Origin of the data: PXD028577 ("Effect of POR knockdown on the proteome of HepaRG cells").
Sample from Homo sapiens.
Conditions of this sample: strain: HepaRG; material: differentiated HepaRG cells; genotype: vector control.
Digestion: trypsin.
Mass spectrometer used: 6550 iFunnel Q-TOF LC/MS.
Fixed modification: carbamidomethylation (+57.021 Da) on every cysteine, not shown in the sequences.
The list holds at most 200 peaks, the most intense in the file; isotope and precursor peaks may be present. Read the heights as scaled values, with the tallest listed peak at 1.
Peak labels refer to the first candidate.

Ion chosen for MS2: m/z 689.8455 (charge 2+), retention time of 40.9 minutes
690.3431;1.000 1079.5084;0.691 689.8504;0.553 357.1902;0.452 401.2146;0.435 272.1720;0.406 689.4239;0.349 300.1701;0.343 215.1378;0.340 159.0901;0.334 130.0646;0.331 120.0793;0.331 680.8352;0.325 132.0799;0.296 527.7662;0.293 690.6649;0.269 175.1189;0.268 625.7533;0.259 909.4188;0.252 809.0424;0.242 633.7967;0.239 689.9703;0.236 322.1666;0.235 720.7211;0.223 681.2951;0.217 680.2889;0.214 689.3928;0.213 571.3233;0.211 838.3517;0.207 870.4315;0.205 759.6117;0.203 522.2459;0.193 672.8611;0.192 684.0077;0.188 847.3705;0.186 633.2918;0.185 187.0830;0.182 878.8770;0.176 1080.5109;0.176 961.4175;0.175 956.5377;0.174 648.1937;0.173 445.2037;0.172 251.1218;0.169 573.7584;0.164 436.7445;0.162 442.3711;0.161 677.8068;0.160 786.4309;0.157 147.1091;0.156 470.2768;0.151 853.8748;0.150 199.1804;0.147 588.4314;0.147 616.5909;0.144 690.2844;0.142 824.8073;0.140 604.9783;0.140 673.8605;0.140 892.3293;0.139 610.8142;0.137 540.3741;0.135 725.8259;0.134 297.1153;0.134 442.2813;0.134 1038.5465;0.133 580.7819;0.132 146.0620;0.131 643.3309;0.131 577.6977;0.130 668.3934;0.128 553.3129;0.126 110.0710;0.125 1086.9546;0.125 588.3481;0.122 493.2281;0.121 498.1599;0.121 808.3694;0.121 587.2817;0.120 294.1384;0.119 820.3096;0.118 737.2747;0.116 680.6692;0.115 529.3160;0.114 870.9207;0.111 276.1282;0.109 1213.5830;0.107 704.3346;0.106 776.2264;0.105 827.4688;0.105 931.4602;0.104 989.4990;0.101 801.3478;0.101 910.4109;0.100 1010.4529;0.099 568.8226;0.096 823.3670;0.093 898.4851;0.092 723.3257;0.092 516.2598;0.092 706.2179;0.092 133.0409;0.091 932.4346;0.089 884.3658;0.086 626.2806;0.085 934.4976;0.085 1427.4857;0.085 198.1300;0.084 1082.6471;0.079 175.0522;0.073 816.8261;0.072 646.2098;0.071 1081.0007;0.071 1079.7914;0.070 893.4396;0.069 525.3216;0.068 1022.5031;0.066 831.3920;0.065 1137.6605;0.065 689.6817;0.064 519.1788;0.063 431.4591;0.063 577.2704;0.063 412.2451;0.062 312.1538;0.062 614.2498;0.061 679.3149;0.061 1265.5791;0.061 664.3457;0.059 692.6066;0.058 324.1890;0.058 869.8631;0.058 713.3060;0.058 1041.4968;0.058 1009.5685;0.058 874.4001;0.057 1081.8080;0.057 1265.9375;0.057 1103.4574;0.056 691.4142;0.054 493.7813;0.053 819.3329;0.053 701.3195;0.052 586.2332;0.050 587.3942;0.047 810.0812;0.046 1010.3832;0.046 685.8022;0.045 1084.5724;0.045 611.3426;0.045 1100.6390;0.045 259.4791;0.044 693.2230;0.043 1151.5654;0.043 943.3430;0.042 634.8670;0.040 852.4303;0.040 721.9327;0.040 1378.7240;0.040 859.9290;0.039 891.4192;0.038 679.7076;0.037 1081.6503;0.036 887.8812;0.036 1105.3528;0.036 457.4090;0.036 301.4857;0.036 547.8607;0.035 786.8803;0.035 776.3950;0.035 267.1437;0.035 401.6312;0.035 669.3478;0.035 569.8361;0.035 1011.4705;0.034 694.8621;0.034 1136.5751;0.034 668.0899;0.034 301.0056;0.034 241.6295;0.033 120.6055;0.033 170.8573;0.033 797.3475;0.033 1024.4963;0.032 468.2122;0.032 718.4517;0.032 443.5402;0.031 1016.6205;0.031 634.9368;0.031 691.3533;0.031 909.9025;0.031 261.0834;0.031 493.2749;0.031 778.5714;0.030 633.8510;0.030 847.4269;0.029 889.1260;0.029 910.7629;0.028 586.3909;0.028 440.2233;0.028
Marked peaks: 175.1189 (y1), 401.2146 (y3), 679.3149 (y5), 808.3694 (y6), 909.4188 (y7), 1022.5031 (y8), 1079.5084 (y9), 1265.5791 (y10), 633.2918 (y10++), 300.1701 (b2), 357.1902 (b3), 470.2768 (b4), 571.3233 (b5), 831.3920 (b7), 891.4192 (y7-H2O), 553.3129 (b5-H2O), 272.1720 (a2), 442.2813 (a4), 680.8352 (prec-H2O++), 120.0793 (imm. F), 159.0901 (imm. W), 633.7967 (y10++ M+1), 1080.5109 (y9 M+1)
Rank 1: LWGLTEMFPER - 0.99
Modifications: none; Formula: C64H95N15O17S; Error: +1.0 ppm; Protein: Mitochondrial import receptor subunit TOM22 homolog (TOMM22, Q9NS69); Residues: 48-58; Precursor neutral mass: 1377.676 Da; Order taken from the database: P9-E10